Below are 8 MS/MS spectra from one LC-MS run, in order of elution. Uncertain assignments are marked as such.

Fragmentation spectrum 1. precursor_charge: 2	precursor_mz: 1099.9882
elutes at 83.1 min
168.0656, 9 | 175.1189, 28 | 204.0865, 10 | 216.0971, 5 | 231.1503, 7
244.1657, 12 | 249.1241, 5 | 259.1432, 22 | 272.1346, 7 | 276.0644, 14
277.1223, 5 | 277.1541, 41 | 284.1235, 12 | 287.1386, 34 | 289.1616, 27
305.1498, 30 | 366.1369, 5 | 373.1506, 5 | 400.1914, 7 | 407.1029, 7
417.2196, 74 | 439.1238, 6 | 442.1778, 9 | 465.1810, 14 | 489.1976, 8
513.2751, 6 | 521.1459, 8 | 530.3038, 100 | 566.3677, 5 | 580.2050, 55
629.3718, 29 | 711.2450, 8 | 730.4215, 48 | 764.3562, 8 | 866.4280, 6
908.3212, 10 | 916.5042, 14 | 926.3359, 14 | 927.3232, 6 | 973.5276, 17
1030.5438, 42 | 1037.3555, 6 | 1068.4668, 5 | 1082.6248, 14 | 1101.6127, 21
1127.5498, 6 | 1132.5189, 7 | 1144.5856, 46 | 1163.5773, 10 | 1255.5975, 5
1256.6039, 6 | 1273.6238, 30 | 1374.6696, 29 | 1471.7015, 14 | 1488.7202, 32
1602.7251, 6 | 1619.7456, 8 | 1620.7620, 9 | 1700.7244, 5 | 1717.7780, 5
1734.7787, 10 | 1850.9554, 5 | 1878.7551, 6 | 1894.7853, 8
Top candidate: (+42.01)-VYC(+57.02)DMNTENGGWTVIQNR [0.90]
Explained intensity: 79%
Bonds covered: 16 of 17
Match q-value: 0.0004
Labelled peaks:
* 175.12 = y1
* 289.16 = y2
* 417.22 = y3
* 530.30 = y4
* 629.37 = y5
* 730.42 = y6
* 916.50 = y7
* 973.53 = y8
* 1030.54 = y9
* 1144.59 = y10
* 1273.62 = y11
* 1374.67 = y12
* 1488.72 = y13
* 1619.75 = y14
* 1734.78 = y15
* 305.15 = b2
* 465.18 = b3
* 580.21 = b4
* 711.25 = b5
* 926.34 = b7
* 272.13 = y2-NH3
* 400.19 = y3-NH3
* 513.28 = y4-NH3
* 1127.55 = y10-NH3
* 1255.60 = y11-H2O
* 1256.60 = y11-NH3
* 1471.70 = y13-NH3
* 1602.73 = y14-NH3
* 1717.78 = y15-NH3
* 287.14 = b2-H2O
* 908.32 = b7-H2O
* 1037.36 = b8-H2O
* 277.15 = a2
* 216.10 = internal-NT
* 276.06 = internal-C(+57.02)D
* 407.10 = internal-C(+57.02)DM
* 521.15 = internal-C(+57.02)DMN
* 1620.76 = y14 isotope

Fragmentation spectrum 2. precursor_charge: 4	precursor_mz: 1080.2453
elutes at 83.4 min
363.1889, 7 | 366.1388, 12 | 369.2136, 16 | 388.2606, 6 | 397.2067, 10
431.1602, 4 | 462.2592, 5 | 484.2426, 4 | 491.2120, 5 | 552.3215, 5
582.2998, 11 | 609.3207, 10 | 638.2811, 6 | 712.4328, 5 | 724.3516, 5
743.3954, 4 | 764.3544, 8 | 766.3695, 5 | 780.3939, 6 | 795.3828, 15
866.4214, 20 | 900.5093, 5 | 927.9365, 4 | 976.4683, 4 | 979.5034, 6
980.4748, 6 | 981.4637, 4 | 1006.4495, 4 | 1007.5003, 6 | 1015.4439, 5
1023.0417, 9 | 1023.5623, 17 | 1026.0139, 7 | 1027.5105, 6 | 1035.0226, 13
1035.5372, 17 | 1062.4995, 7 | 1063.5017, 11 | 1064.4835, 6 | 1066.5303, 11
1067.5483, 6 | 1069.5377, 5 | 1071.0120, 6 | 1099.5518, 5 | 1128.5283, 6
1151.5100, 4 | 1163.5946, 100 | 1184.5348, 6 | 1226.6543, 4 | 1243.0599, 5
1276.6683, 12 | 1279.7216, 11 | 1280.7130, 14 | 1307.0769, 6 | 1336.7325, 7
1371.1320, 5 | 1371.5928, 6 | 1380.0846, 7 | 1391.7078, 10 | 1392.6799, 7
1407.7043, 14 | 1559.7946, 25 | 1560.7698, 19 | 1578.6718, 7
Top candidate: no confident match

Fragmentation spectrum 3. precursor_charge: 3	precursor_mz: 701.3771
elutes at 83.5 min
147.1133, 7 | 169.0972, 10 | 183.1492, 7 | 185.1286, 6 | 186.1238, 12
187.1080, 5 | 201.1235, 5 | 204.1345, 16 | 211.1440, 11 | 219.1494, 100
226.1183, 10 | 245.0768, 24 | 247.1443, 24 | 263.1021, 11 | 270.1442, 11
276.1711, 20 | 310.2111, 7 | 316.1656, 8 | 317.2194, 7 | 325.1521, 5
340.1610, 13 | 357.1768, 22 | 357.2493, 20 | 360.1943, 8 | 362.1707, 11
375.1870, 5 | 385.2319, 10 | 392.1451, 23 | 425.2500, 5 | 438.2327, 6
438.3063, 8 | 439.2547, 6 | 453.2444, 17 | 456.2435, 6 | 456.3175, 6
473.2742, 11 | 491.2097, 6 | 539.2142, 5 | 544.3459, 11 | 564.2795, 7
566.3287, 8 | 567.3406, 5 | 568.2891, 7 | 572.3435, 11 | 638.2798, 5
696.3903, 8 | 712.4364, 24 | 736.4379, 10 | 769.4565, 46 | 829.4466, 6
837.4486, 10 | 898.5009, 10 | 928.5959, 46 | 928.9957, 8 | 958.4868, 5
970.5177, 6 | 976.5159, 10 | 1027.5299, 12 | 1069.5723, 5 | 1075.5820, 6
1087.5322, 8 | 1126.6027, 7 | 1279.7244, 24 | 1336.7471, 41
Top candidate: not identified

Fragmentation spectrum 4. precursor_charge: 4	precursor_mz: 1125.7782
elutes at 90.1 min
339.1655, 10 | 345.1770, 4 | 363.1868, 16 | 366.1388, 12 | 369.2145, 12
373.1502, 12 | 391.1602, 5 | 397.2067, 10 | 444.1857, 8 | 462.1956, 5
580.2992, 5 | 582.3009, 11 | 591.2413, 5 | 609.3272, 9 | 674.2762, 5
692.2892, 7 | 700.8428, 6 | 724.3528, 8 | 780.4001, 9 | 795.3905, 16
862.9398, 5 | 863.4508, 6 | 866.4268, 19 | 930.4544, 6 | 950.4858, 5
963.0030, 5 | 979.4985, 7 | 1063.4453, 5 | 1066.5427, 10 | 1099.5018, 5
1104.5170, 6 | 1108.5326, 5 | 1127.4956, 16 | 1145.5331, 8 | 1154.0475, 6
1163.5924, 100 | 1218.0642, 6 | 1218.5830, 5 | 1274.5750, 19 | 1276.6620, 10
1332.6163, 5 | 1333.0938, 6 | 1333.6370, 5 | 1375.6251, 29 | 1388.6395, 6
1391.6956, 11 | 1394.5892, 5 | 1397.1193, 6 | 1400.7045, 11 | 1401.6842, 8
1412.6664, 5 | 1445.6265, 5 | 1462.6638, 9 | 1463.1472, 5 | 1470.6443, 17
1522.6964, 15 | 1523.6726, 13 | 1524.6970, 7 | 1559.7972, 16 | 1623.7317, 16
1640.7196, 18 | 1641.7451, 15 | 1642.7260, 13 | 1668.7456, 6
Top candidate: unidentified

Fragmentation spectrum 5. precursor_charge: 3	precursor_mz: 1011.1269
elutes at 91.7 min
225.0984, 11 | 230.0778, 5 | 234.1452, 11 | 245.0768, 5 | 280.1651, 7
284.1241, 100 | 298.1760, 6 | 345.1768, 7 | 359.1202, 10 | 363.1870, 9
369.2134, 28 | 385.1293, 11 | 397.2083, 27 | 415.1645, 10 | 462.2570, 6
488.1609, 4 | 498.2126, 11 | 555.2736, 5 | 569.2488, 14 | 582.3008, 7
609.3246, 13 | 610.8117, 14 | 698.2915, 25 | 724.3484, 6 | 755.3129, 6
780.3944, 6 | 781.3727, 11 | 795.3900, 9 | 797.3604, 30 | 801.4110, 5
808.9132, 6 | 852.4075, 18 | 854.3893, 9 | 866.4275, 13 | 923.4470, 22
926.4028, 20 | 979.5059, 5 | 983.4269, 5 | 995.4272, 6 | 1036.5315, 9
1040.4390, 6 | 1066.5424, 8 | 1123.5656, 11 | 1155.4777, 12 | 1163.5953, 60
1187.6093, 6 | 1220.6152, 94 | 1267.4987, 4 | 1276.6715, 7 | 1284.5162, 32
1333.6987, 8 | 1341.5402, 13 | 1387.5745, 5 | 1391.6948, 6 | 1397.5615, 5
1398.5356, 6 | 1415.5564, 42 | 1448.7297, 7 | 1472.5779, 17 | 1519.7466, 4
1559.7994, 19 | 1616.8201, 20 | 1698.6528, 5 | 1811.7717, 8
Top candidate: SHC(+57.02)IAEVENDEMPADLPSLAAD(+57.02)FVESK [0.70]
Labelled peaks:
* 234.15 = y2
* 363.19 = y3
* 462.26 = y4
* 609.32 = y5
* 781.37 = y6
* 852.41 = y7
* 923.45 = y8
* 1036.53 = y9
* 1123.57 = y10
* 1220.62 = y11
* 610.81 = y11²⁺
* 1333.70 = y12
* 1448.73 = y13
* 1616.82 = y15
* 808.91 = y15²⁺
* 225.10 = b2
* 385.13 = b3
* 498.21 = b4
* 569.25 = b5
* 698.29 = b6
* 797.36 = b7
* 926.40 = b8
* 1040.44 = b9
* 1155.48 = b10
* 1284.52 = b11
* 1415.56 = b12
* 1811.77 = b16
* 345.18 = y3-H2O
* 1267.50 = b11-NH3
* 1398.54 = b12-NH3
* 230.08 = internal-ND
* 245.08 = internal-DE
* 280.17 = internal-LPS-H2O
* 284.12 = internal-PAD
* 298.18 = internal-LPS
* 359.12 = internal-END
* 369.21 = internal-PSLA
* 397.21 = internal-PADL
* 415.16 = internal-MPAD
* 488.16 = internal-ENDE

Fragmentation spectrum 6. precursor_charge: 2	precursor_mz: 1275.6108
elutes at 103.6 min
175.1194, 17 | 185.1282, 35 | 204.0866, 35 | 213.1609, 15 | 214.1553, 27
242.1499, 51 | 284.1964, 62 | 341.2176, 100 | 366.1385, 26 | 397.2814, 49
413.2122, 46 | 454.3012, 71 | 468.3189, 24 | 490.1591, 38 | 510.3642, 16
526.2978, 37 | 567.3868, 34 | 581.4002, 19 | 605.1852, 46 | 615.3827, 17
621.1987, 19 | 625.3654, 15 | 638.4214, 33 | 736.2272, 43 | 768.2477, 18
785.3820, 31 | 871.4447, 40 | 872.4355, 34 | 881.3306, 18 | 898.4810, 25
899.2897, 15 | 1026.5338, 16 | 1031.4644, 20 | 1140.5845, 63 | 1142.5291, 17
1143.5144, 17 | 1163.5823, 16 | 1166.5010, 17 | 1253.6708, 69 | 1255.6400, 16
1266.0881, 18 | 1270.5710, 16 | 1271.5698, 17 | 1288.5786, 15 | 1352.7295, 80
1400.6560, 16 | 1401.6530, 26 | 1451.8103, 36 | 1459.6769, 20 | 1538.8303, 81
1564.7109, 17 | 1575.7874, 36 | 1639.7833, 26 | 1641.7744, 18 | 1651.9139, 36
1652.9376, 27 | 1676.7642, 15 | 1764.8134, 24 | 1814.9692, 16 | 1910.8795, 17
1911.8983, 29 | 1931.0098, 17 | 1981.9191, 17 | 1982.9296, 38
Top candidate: M(+15.99)P(+15.99)C(+57.02)AEDYLSVVLNQLC(+57.02)VLHEK [0.70]
Labelled peaks:
* 413.21 = y3
* 526.30 = y4
* 625.37 = y5
* 898.48 = y7
* 1026.53 = y8
* 1140.58 = y9
* 1253.67 = y10
* 1352.73 = y11
* 1451.81 = y12
* 1538.83 = y13
* 1651.91 = y14
* 1814.97 = y15
* 621.20 = b5
* 736.23 = b6
* 899.29 = b7

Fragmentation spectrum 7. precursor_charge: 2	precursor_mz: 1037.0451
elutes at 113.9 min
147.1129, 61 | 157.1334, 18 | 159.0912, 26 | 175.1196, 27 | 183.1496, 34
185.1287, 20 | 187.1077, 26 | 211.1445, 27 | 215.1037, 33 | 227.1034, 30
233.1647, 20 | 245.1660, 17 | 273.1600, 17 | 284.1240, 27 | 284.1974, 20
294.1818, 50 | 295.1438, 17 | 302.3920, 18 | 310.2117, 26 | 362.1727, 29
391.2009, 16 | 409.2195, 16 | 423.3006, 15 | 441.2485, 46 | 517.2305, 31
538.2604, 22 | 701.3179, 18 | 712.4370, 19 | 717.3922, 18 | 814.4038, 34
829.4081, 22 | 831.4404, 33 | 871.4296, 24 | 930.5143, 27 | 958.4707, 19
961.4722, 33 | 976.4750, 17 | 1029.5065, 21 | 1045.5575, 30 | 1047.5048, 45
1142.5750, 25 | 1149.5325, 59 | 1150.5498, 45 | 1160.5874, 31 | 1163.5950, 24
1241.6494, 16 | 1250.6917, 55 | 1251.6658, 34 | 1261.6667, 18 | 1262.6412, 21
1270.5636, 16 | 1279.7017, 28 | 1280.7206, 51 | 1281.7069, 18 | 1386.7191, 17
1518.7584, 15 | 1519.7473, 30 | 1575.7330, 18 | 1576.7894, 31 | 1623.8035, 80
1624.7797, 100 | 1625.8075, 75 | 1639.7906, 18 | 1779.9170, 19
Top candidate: ELDRDTVFALVN(-17.03)YIFFK [0.40]
Labelled peaks:
* 147.11 = y1
* 294.18 = y2
* 441.25 = y3
* 717.39 = y5
* 814.40 = y6
* 829.41 = b7
* 976.48 = b8
* 1047.50 = b9
* 1160.59 = b10
* 1519.75 = b13
* 1779.92 = b15
* 958.47 = b8-H2O
* 1029.51 = b9-H2O
* 1142.58 = b10-H2O
* 1241.65 = b11-H2O
* 284.20 = internal-ALV

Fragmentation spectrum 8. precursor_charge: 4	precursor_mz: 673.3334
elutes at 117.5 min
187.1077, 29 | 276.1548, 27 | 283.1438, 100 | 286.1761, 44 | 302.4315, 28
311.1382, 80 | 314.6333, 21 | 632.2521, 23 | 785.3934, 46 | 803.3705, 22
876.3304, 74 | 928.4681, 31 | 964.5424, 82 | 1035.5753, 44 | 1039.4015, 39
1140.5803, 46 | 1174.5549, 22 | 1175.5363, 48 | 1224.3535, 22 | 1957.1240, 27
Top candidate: RM(+15.99)PC(+57.02)AEDYLSVVLNQLC(+57.02)VLHEK [0.40]
Labelled peaks:
* 276.15 = y2
* 785.39 = y6
* 1140.58 = y9
* 876.33 = b7
* 1039.40 = b8
* 286.18 = internal-SVV

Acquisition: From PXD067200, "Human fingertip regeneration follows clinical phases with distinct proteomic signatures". Sample species: Homo sapiens. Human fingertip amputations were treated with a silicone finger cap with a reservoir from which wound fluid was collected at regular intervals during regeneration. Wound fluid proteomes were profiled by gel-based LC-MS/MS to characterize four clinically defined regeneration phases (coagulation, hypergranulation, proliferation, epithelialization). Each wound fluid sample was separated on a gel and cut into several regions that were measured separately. Wound fluid proteins separated by gel; gel regions excised, reduced, alkylated, in-gel trypsin digested; retention time peptide standards spiked; nano-LC with trap column, 90 min gradient; Q Exactive HF data-dependent acquisition, label-free. Conditions of this sample: material: wound fluid; clinical group: fingertip amputation wound; treatment: silicone finger cap. The digest was prepared with trypsin. The mass spectrometer was Q Exactive HF.